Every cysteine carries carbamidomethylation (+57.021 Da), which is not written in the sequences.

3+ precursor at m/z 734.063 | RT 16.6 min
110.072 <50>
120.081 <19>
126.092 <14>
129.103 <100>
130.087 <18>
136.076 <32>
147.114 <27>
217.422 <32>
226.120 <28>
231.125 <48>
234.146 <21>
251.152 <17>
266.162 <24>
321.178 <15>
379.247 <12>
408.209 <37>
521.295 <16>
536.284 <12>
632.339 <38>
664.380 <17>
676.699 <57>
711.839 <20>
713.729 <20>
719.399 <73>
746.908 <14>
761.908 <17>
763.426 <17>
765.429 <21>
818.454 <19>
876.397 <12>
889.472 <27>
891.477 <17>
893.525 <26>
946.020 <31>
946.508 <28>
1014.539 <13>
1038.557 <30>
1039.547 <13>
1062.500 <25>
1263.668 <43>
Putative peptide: KHLK(mal)DTKPQFQEIISSSK
Assignment confidence: 80%
Alternative assignments: KHLKDTK(mal)PQFQEIISSSK (prob. 15%)
These differ only in where the modification sits.
Fragment assignments (first sequence):
| m/z | ion |
|---|---|
| 129.103 | y1-18 |
| 110.072 | immonium H |
| 1263.668 | y11 |
| 632.339 | y11^2 |
| 408.209 | y4 |
| 1038.557 | y9 |
| 226.120 | PQ internal |
| 147.114 | y1 |
| 266.162 | b2 |
| 234.146 | y2 |
| 120.081 | immonium F |
| 130.087 | y1-17 |
| 891.477 | y8 |
| 251.152 | HL internal |
| 763.426 | y7 |
| 521.295 | y5 |
| 321.178 | y3 |
| 746.908 | y13^2 |
| 1039.547 | y9 isotope |
| 379.247 | b3 |

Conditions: The sample is from Zea mays. Recorded for this sample: strain: Qingnong-11; material: young leaves; time: four-leaf stage; setting: greenhouse, 25 °C; extract: anti-malonyllysine antibody enrichment of tryptic peptides. The digesting enzyme was trypsin. MS instrument: Q Exactive Plus | fragmentation: HCD.